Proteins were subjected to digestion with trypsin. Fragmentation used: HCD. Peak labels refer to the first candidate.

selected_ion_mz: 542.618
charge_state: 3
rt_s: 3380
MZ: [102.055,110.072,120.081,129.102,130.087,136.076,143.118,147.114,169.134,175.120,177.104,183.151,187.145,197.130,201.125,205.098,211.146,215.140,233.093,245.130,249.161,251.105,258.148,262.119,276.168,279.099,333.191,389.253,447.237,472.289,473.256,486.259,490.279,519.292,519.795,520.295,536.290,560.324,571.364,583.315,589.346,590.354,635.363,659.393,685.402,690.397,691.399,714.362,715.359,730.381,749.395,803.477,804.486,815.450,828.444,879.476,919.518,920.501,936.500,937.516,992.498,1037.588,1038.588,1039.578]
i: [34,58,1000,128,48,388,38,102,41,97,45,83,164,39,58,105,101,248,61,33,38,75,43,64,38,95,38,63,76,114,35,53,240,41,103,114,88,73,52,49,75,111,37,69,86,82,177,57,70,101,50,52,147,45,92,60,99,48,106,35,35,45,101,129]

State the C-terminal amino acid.
Residue: arginine (R).

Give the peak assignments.
y1 +R (175.120); y2 +T (276.168); y3 +L (389.253); y4 +M[Oxidation] (536.290); y5 +V (635.363); b4 (486.259); b5 +P (583.315); b6 +F (730.381); y4-CH4SO (472.289); y5-CH4SO (571.364); y6-CH4SO (685.402); Imm-E (102.055); Imm-F (120.081)

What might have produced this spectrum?
KIDEPFFNVM[Oxidation]LTR
Assignment confidence: confident
Probably co-isolated: FGGYVINWK, charge 2, m/z 542.29; its peaks: y1 (147.114); b2 (205.098); b3 (262.119); y3 (447.237); y4 (560.324); y5 (659.393); y7 (879.476); y8 (936.500)